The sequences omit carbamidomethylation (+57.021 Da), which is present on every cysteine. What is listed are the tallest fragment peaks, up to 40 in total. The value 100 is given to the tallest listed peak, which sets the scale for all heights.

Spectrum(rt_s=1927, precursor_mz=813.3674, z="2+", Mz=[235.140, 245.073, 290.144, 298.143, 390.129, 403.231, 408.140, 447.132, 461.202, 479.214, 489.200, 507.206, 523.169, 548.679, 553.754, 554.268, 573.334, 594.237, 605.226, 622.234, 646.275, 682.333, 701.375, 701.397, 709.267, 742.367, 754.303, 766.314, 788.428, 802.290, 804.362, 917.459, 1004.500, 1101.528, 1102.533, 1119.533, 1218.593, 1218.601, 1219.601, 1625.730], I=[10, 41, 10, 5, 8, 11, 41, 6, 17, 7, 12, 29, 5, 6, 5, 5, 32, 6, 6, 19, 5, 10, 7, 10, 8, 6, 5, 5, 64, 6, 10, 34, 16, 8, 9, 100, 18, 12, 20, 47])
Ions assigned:
* 245.073 = b2+
* 290.144 = y2+
* 390.129 = b3-H2O+
* 403.231 = y3+
* 408.140 = b3+
* 479.214 = a4+
* 489.200 = b4-H2O+
* 507.206 = b4+
* 573.334 = y5+
* 594.237 = a5+
* 622.234 = b5+
* 682.333 = y12-H2O++
* 701.397 = y6+
* 709.267 = b6+
* 788.428 = y7+
* 804.362 = p-H2O++
* 917.459 = y8+
* 1004.500 = y9+
* 1101.528 = y10-H2O+
* 1102.533 = y10-H2O+ M+1
* 1119.533 = y10+
* 1218.593 = y11+
* 1219.601 = y11+ M+1
* 1625.730 = p+
Plausible peptides: {"EDYVDSESQGLLDR": "99%"}
Modifications: none; Bonds covered: 10 of 13; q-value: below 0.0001; Protein: CopY/TcrY family transcriptional repressor (CCNA_01712, A0A0H3C8M5); Residues: 76-89; Species: Caulobacter vibrioides; Neutral mass: 1624.720 Da; Stretches of unproven order: E1-D2, G10-L11, D13-R14

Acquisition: The sample was taken from Caulobacter vibrioides NA1000. Digest: trypsin. What were the spectra measured on? timsTOF Pro.